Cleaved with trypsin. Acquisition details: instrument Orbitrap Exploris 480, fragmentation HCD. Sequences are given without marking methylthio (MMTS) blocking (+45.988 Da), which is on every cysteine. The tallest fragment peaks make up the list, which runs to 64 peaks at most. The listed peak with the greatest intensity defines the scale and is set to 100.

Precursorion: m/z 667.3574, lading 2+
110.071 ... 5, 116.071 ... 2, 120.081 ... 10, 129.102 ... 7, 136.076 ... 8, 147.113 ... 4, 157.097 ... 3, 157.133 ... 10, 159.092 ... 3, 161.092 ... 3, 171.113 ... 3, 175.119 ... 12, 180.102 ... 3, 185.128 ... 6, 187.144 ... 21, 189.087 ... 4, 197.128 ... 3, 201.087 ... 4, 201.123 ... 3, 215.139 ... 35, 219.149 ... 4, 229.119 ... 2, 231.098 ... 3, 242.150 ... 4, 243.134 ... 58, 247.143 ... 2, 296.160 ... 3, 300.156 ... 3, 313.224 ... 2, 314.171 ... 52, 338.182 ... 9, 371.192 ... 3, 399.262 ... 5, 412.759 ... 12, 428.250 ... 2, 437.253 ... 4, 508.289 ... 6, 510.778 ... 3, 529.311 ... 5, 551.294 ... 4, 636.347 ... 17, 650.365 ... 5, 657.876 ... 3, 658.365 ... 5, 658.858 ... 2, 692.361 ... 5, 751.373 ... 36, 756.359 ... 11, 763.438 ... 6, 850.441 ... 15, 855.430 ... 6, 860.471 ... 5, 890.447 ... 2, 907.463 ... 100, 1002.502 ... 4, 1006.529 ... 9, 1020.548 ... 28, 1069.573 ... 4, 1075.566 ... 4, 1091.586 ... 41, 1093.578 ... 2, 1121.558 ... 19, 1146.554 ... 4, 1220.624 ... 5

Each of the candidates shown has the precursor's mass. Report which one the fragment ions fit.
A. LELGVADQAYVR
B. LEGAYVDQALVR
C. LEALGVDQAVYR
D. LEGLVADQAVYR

Option C. Matched fragment ions of the b and y series: 8 for A, 6 for B, 14 for C and 10 for D.

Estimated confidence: 99%
Annotated peaks: 129.102 internal GV-CO | 136.076 immonium Y | 157.097 internal GV | 157.133 internal AL-CO | 171.113 internal LG | 175.119 y1 | 185.128 internal AL | 201.087 internal EA | 215.139 a2 | 242.150 internal ALG | 243.134 b2 | 296.160 b3-H2O | 314.171 b3 | 338.182 y2 | 371.192 internal EALG | 437.253 y3 | 508.289 y4 | 510.778 y9 2+ | 636.347 y5 | 751.373 y6 | 850.441 y7 | 907.463 y8 | 1020.548 y9 | 1091.586 y10 | 1220.624 y11
Likely interfering peptide: STGSFVGELM[Oxidation]YK (2+, m/z 667.82): 147.113 y1 | 189.087 b2 | 756.359 y6 | 855.430 y7 | 1002.502 y8 | 1146.554 y10